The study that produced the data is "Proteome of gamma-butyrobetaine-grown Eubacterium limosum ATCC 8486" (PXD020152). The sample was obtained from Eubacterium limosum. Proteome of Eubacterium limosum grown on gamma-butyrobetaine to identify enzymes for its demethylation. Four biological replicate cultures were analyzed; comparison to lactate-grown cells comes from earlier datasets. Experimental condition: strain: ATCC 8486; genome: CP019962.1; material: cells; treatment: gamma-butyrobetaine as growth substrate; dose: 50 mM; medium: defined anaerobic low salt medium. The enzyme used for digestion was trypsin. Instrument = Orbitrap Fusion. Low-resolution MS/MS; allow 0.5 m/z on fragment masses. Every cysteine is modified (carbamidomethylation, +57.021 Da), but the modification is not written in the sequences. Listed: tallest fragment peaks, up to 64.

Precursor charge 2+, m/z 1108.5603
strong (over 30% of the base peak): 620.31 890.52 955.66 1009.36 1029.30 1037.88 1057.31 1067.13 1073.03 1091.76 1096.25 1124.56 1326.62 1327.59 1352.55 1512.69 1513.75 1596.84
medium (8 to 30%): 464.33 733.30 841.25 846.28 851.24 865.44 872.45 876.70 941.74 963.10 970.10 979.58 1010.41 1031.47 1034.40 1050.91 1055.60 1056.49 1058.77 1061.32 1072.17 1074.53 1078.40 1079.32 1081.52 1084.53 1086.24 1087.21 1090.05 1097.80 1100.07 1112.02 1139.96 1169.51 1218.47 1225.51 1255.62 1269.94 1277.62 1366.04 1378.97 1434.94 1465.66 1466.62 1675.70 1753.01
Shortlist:
* QLADIYSVTTDYLLGVDSSR	99%
Mods: none
Precursor error: +2.3 ppm
Share of listed intensity explained: 40%
Cleavages seen: 10 of 19
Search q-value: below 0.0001
Source protein: XRE family transcriptional regulator (B2M23_19735, A0AAC9W501)
Position in protein: 46-65
Neutral mass: 2215.106 Da
Residues whose order the peaks leave open: Q1-I5, S7-V8, G15-V16, D17-R20
Explained peaks:
- y4, 464.33
- y6, 620.31
- y7, 733.30
- y8, 846.28
- b8-H2O, 872.45
- b8, 890.52
- y9, 1009.36
- y9 isotope, 1010.41
- b10-H2O, 1074.53
- y10, 1124.56
- y11, 1225.51
- y12, 1326.62
- y12 isotope, 1327.59
- b12-H2O, 1352.55
- b13-H2O, 1465.66
- b13-H2O isotope, 1466.62
- y14, 1512.69
- y14 isotope, 1513.75
- b14, 1596.84
- y15, 1675.70
- b16, 1753.01